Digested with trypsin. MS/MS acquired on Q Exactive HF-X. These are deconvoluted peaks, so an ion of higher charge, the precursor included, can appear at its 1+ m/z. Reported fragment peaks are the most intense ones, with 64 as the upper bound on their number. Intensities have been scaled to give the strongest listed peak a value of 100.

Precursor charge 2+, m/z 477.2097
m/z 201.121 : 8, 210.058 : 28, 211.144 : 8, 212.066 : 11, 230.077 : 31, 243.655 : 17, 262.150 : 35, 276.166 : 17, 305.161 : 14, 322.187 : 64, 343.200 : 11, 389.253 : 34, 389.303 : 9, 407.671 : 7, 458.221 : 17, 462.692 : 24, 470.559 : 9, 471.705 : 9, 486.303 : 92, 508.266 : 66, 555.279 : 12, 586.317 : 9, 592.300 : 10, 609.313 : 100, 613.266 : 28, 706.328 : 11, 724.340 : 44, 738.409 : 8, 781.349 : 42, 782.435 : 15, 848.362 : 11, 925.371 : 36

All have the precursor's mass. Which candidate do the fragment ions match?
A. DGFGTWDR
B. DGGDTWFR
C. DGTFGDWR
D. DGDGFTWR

The answer is B, DGGDTWFR.

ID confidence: very strong, 99%
Peak labels:
ion	m/z
y2 +FR	322.187
y3 +W	508.266
y4 +T	609.313
y4²⁺	305.161
y5 +D	724.340
b3 +DGG	230.077
y5-H2O	706.328
b3-H2O	212.066